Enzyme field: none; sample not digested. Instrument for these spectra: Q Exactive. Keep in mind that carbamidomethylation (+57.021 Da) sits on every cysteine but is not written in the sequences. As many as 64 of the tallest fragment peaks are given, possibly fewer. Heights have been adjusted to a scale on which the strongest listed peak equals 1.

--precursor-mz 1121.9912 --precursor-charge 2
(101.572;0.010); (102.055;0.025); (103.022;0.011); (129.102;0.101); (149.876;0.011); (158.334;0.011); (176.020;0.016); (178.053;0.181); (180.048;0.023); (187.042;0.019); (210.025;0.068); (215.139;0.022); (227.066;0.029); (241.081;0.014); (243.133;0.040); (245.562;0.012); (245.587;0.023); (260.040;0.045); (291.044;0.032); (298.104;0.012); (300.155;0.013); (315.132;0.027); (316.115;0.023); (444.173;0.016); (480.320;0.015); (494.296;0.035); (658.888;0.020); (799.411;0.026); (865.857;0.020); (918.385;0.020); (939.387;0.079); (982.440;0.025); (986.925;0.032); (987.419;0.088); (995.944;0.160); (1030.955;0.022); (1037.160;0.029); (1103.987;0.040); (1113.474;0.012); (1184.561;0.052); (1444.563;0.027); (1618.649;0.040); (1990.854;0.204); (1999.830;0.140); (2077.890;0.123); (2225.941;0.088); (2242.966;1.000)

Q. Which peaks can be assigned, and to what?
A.
- y4, 494.296
- y7, 799.411
- y10, 1184.561
- b2, 243.133
- b3, 300.155
- b12, 1444.563
- b14, 1618.649
- b16²⁺, 939.387
- b17, 1990.854
- b17²⁺, 995.944
- b18, 2077.890
- b17-H2O²⁺, 986.925
- b17-NH3²⁺, 987.419
- b18-NH3²⁺, 1030.955
- a2, 215.139
- prec-NH3²⁺, 1113.474
- prec, 2242.966
- int(EGQE), 444.173
- imm. E, 102.055

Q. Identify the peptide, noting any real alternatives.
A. LEGQEEEEDNRDSSMKLSF (confidence 99%)

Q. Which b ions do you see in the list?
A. b2, b3, b12, b14, b16, b17 and b18.